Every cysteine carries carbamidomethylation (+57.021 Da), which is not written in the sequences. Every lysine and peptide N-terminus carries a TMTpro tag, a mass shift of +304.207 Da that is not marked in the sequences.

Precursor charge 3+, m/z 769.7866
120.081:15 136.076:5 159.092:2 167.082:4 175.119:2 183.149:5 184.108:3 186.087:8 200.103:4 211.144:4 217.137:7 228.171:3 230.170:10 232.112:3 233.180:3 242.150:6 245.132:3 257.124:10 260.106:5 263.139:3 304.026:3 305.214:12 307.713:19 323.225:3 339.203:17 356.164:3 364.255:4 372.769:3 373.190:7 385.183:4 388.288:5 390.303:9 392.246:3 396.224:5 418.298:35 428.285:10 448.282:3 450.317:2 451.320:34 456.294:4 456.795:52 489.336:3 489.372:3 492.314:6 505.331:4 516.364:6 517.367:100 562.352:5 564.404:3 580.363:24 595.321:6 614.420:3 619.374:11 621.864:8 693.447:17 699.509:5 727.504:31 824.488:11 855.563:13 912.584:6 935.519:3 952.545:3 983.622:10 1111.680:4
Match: IVPLQGAQMLQMLEK
Estimated confidence: 99%
Close rivals: none in contention
PTMs: only the fixed ones; Molecular formula: C91[13C]14H181N21[15N]4O27S2; Monoisotopic mass: 2306.3351 Da; Precursor error: +1.2 ppm; Cleavages seen: 13 of 14; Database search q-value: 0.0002; Protein: Glycine N-acyltransferase (Glyat, Q5PQT3); Location: 2-16; Taxon: Rattus norvegicus; Measured neutral mass: 2306.338 Da
Annotated peaks:
120.081 15 ?
136.076 5 ?
159.092 2 ?
167.082 4 ?
175.119 2 ?
183.149 5 internal-PL-CO
184.108 3 ?
186.087 8 internal-QG
200.103 4 internal-AQ
211.144 4 internal-PL
217.137 7 internal-ML-CO
228.171 3 ?
230.170 10 ?
232.112 3 internal-QM-CO
233.180 3 ?
242.150 6 internal-LQ
245.132 3 internal-ML
257.124 10 internal-QGA
260.106 5 internal-QM
263.139 3 ?
304.026 3 ?
305.214 12 tag ion
307.713 19 ?
323.225 3 ?
339.203 17 internal-PLQ
356.164 3 ?
364.255 4 ?
372.769 3 ?
373.190 7 internal-QML
385.183 4 internal-QGAQ
388.288 5 ?
390.303 9 a1
392.246 3 ?
396.224 5 internal-PLQG
418.298 35 b1
428.285 10 ?
448.282 3 ?
450.317 2 ?
451.320 34 y1
456.294 4 ?
456.795 52 ?
489.336 3 ?
489.372 3 a2
492.314 6 ?
505.331 4 ?
516.364 6 ?
517.367 100 b2
562.352 5 y2-H2O
564.404 3 ?
580.363 24 y2
595.321 6 internal-PLQGAQ
614.420 3 b3
619.374 11 ?
621.864 8 ?
693.447 17 y3
699.509 5 a4
727.504 31 b4
824.488 11 y4
855.563 13 b5
912.584 6 b6
935.519 3 y5-NH3
952.545 3 y5
983.622 10 b7
1111.680 4 b8

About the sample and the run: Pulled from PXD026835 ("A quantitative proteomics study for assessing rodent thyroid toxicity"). The sample was prepared from Rattus norvegicus. Tissue lysed in RIPA buffer with inhibitors; SP3 digestion with trypsin; TMTpro 16-plex labelling; two fractions; nano-LC (UltiMate 3000, NanoMate ESI) on Q Exactive HF, top-15 data-dependent acquisition. Conditions of this sample: strain: Wistar (RjHan:WI), male; material: liver; fraction: 1. Proteins were proteolysed with trypsin. The mass spectrometer used was Q Exactive HF, with HCD as the fragmentation method.